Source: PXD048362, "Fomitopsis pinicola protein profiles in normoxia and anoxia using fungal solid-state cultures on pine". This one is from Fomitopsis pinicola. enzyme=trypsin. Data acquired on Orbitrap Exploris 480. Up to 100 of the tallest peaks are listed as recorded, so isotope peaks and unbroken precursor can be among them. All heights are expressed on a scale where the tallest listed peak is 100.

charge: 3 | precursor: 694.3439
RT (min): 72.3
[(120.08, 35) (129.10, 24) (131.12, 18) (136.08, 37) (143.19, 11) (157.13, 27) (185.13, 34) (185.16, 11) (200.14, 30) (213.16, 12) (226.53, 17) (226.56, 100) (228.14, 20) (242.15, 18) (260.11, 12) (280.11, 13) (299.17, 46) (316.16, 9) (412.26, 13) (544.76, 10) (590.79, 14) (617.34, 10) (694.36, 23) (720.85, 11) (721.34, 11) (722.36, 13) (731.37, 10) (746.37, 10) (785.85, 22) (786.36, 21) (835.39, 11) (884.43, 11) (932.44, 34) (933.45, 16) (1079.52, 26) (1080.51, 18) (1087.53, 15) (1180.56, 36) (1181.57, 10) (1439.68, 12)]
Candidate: ALNIVMGAMTFGEEGKEGAR
How sure: 0.99
Modified residues: none; Monoisotopic mass: 2080.0081 Da; Precursor error: +0.8 ppm; Explained intensity: 59%; Stretches of unproven order: A1-L2, G7-M9, G12-E13, G15-R20
Annotated peaks: imm F = 120.08 | a2 = 157.13 | b2 = 185.13 | IV-CO internal = 185.16 | LN-CO internal = 200.14 | IV internal = 213.16 | LN internal = 228.14 | MGA internal = 260.11 | b3 = 299.17 | b4 = 412.26 | y11²⁺ = 590.79 | y6 = 617.34 | y7 = 746.37 | y15²⁺ = 785.85 | y15²⁺ iso1 = 786.36 | y16²⁺ = 835.39 | b9-NH3 = 884.43 | y9 = 932.44 | y9 iso1 = 933.45 | y10 = 1079.52 | y10 iso1 = 1080.51 | y11 = 1180.56 | y11 iso1 = 1181.57 | y14 = 1439.68